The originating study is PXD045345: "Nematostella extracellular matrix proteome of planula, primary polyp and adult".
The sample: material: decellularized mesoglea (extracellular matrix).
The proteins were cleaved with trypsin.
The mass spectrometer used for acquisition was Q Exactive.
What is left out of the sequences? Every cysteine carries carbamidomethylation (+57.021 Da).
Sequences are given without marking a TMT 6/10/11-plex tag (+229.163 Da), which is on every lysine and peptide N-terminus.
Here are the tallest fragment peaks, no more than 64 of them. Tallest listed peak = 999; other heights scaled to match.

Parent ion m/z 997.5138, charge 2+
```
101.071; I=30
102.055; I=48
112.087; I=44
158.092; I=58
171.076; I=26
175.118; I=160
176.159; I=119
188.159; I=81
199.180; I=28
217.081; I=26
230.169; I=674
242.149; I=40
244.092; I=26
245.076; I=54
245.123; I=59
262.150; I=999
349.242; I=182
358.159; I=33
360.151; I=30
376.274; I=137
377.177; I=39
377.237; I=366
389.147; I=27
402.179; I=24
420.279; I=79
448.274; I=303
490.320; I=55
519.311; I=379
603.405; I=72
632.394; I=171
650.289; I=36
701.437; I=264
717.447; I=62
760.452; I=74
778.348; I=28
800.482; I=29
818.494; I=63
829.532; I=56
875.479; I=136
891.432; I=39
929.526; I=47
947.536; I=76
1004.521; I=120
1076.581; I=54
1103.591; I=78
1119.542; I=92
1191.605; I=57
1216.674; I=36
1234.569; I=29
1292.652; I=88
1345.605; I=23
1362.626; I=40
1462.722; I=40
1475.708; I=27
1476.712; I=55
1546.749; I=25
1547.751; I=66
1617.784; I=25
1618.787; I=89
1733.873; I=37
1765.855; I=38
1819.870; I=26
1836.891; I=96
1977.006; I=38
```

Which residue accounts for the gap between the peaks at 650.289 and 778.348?
The separation is 128.059, consistent with glutamine (Q) at residue mass 128.059.

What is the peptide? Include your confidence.
FAAIQDEVLQCLDSR
Assignment confidence: almost certain
Other possibilities: none

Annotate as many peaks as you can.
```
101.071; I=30 [Q immonium]
102.055; I=48 [E immonium]
112.087; I=44 [R-NH3 immonium]
158.092; I=58 [y1-NH3]
171.076; I=26 [unassigned]
175.118; I=160 [y1]
176.159; I=119 [unassigned]
188.159; I=81 [unassigned]
199.180; I=28 [unassigned]
217.081; I=26 [internal DE-CO]
230.169; I=674 [whole tag]
242.149; I=40 [internal IQ]
244.092; I=26 [internal QD]
245.076; I=54 [internal DE]
245.123; I=59 [y2-NH3]
262.150; I=999 [y2]
349.242; I=182 [a1]
358.159; I=33 [unassigned]
360.151; I=30 [y3-NH3]
376.274; I=137 [unassigned]
377.177; I=39 [y3]
377.237; I=366 [b1]
389.147; I=27 [internal CLD]
402.179; I=24 [internal LQC]
420.279; I=79 [a2]
448.274; I=303 [b2]
490.320; I=55 [unassigned]
519.311; I=379 [b3]
603.405; I=72 [unassigned]
632.394; I=171 [b4]
650.289; I=36 [y5]
701.437; I=264 [unassigned]
717.447; I=62 [unassigned]
760.452; I=74 [b5]
778.348; I=28 [y6]
800.482; I=29 [unassigned]
818.494; I=63 [unassigned]
829.532; I=56 [unassigned]
875.479; I=136 [b6]
891.432; I=39 [y7]
929.526; I=47 [unassigned]
947.536; I=76 [unassigned]
1004.521; I=120 [b7]
1076.581; I=54 [unassigned]
1103.591; I=78 [b8]
1119.542; I=92 [y9]
1191.605; I=57 [unassigned]
1216.674; I=36 [b9]
1234.569; I=29 [y10]
1292.652; I=88 [unassigned]
1345.605; I=23 [y11-NH3]
1362.626; I=40 [y11]
1462.722; I=40 [unassigned]
1475.708; I=27 [y12]
1476.712; I=55 [unassigned]
1546.749; I=25 [y13]
1547.751; I=66 [unassigned]
1617.784; I=25 [y14]
1618.787; I=89 [unassigned]
1733.873; I=37 [unassigned]
1765.855; I=38 [unassigned]
1819.870; I=26 [unassigned]
1836.891; I=96 [unassigned]
1977.006; I=38 [unassigned]
```

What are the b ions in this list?
b1, b2, b3, b4, b5, b6, b7, b8 and b9.

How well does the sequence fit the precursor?
Calculated m/z 997.5144 implies an error of -0.6 ppm.